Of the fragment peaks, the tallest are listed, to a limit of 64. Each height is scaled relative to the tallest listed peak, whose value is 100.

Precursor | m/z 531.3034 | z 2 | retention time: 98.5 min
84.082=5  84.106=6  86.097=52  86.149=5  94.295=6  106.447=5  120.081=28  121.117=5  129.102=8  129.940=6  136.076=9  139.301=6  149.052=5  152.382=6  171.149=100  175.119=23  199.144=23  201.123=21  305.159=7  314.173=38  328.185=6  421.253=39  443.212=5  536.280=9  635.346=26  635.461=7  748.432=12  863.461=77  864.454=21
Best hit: VVDIVDVFR
Reliability: 99%
Formula: C49H80N12O14
Calculated mass: 1060.5917 Da
Mass error: +0.5 ppm
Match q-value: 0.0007
Measured neutral mass: 1060.592 Da
Stretches of unproven order: V7-F8
Ions assigned:
86.097 L/I immonium
120.081 F immonium
171.149 a2
175.119 y1
199.144 b2
305.159 y2-17
314.173 b3
328.185 internal-VDI
421.253 y3
443.212 internal-DIVD
536.280 y4
635.346 y5
748.432 y6
863.461 y7

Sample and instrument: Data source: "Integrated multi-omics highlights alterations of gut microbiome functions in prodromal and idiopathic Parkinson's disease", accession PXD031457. Sample details: organism: human gut metagenome; material: feces. Digestion was done with trypsin. The instrument was Q Exactive HF.